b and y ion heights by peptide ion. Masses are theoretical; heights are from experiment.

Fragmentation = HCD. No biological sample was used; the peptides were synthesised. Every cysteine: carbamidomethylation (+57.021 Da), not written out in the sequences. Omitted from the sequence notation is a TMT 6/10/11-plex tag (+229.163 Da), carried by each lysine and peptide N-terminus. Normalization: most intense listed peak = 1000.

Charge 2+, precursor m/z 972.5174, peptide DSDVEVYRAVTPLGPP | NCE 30
866.459 1000 b14^2+
213.123 990 y2
547.256 680 b3
837.949 520 b13^2+
914.986 390 b15^2+
1397.779 380 y13
345.197 340 b1
480.282 330 y5
270.145 310 y3
775.367 290 b5
732.880 180 b11^2+
1464.753 170 b11
874.436 150 b6
1169.668 150 y11
646.325 140 b4
1070.599 140 y10
1363.706 140 b10
581.329 130 y6

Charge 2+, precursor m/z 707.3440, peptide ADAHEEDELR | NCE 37
175.119 1000 y1
998.454 960 y8
416.234 900 b2
288.203 830 y2
417.246 640 y3
997.442 490 b7
487.271 460 b3
499.225 430 b7^2+
563.746 320 b8^2+
753.373 320 b5
1126.485 320 b8
301.207 250 b1
1113.481 240 y9
377.190 220 b5^2+
624.330 220 b4
661.315 200 y5

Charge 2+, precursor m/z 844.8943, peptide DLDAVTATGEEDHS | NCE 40
573.308 1000 b3
644.345 790 b4
743.414 490 b5
243.109 430 y2
345.197 420 b1
844.461 250 b6
358.136 130 y3
458.281 130 b2
915.498 110 b7
673.242 50 y6
487.178 40 y4
774.290 40 y7
1016.546 40 b8
1073.568 30 b9
1202.610 30 b10
1446.680 30 b12
616.221 20 y5
946.375 20 y9
845.327 10 y8
1331.653 10 b11

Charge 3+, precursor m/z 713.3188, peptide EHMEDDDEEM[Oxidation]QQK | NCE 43
496.272 1000 b2
376.276 570 y1
359.213 560 b1
504.334 280 y2
248.639 190 b2^2+
627.312 170 b3
551.221 160 b7^2+
436.195 150 b5^2+
1101.436 140 b7
378.681 120 b4^2+
493.708 120 b6^2+
871.382 110 b5
632.393 100 y3
756.355 80 b4
986.409 80 b6
314.160 70 b3^2+
1037.513 30 y6
1230.478 30 b8
615.743 20 b8^2+